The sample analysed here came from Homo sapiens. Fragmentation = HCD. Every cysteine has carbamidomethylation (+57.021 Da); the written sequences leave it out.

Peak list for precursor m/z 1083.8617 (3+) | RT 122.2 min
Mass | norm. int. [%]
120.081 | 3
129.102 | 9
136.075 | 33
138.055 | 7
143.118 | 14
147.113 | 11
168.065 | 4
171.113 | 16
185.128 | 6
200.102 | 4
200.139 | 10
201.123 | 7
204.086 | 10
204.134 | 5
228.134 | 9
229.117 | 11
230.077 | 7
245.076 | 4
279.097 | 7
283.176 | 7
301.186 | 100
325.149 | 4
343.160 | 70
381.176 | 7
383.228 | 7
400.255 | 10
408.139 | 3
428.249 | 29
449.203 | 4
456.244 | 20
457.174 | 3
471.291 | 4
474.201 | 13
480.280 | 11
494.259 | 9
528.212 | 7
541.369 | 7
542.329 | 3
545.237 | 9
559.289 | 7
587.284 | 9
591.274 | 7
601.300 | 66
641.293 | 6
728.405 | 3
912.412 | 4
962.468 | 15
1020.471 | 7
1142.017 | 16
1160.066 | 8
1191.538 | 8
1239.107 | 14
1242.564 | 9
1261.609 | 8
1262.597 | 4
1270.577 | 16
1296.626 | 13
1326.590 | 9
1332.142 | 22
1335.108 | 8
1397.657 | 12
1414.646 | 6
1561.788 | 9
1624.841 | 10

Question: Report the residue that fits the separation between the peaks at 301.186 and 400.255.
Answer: Difference 99.069, in line with valine (V) (residue mass 99.068).

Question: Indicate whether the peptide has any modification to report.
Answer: None.

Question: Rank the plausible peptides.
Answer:
1. IDNLMADGTCQDAAIVGYKDSPSVWAAVPGK | very high

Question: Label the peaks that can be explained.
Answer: 129.102: y1-H2O | 136.075: imm(Y) | 143.118: internal AV-CO | 147.113: y1 | 171.113: internal AV | 185.128: internal AI | 200.139: internal NL-CO | 201.123: a2 | 204.134: y2 | 228.134: internal NL | 229.117: b2 | 230.077: internal DN | 283.176: y3-H2O | 301.186: y3 | 325.149: b3-H2O | 343.160: b3 | 383.228: y4-NH3 | 400.255: y4 | 428.249: a4 | 456.244: b4 | 471.291: y5 | 474.201: internal DNLM | 542.329: y6 | 559.289: a5 | 587.284: b5 | 641.293: b6-NH3 | 728.405: y7 | 1160.066: y22^2 | 1239.107: y24^2 | 1296.626: y25^2 | 1332.142: y26^2 | 1397.657: y27^2 | 1561.788: y15

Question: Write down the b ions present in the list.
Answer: b2, b3, b4 and b5.

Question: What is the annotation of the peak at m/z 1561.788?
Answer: It is y15 at m/z 1561.788: the last 15 residues (GYKDSPSVWAAVPGK), charge 1+.

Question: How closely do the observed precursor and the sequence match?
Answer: The theoretical value, m/z 1083.8567, yields a relative error of +4.6 ppm.